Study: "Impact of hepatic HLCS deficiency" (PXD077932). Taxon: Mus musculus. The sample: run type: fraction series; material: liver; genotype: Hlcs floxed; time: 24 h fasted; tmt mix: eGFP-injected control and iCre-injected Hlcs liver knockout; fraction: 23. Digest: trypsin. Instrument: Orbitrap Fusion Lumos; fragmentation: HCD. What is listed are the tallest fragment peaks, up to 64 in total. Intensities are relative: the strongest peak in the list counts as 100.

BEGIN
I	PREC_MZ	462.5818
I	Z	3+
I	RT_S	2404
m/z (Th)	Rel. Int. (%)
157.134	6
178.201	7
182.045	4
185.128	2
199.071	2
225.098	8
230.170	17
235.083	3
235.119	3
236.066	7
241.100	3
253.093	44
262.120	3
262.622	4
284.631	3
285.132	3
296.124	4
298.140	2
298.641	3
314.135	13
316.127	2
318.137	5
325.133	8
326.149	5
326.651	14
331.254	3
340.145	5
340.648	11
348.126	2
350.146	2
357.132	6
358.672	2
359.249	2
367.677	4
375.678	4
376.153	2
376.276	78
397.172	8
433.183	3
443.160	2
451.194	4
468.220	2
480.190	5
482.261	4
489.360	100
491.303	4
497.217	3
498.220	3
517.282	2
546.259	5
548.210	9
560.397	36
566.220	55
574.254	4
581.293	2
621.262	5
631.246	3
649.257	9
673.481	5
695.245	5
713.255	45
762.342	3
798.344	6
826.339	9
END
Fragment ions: y1 +K[TMT6plex] at 376.276, y2 +L at 489.360, y3 +A at 560.397, y4 +L at 673.481, b2 +DH at 253.093, b3 +P at 350.146, b4 +T at 451.194, b5 +D at 566.220, b6 +M[Oxidation] at 713.255, b6^2 at 357.132, b7 +L at 826.339, y1-NH3 at 359.249, b2-H2O at 235.083, b4-H2O at 433.183, b5-H2O at 548.210, b6-CH4SO at 649.257, b6-H2O at 695.245, b6-H2O^2 at 348.126, b7-CH4SO at 762.342, a2 at 225.098, a7 at 798.344, internal LA-CO at 157.134, internal LA at 185.128, internal HP at 235.119, internal PTD-H2O at 296.124, internal PTD at 314.135, internal DM[Oxidation]L at 376.153, internal PTDM[Oxidation]L at 574.254, cleaved tag at 230.170
Likeliest peptide: DHPTDM[Oxidation]LALK[TMT6plex] (prob. 0.99)
Elemental formula: C57[13C]4H101N14[15N]O19S
Calculated monoisotopic mass: 1384.7223 Da
Share of listed intensity explained: 76%
Observed mass: 1384.724 Da
Order not fixed by the main ion series: D1-H2